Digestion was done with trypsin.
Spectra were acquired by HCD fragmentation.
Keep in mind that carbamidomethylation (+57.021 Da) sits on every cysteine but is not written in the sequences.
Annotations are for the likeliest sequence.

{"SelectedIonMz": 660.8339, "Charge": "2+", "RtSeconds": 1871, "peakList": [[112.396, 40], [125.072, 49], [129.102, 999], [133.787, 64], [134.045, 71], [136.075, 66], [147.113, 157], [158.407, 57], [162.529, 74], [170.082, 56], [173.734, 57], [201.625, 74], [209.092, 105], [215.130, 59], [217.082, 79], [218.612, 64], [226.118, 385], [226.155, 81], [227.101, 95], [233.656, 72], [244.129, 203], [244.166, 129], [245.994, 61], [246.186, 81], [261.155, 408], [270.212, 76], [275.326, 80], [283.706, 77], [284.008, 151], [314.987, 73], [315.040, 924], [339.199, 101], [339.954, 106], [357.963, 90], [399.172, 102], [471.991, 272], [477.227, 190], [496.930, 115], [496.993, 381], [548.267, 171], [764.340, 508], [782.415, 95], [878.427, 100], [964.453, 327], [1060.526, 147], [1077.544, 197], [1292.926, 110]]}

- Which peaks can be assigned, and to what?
  y1 +K = 147.11 | y2 +N = 261.16 | y4 +SE = 477.23 | y5 +A = 548.27 | y7 +SE = 764.34 | y9 +SL = 964.45 | y10 +L = 1077.54 | b2 +KD = 244.13 | y1-H2O = 129.10 | b2-H2O = 226.12 | b2-NH3 = 227.10 | b3-H2O = 339.20

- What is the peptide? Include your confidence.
  KDLSLSEASENK
Chance of being right: 0.99
Lower-ranked matches: none in contention

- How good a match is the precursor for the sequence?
  Using the theoretical m/z of 660.8357, one obtains an error of -2.7 ppm.

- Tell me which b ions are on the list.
  b2.

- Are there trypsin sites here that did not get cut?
  The enzyme failed to cut after K1, giving a count of 1.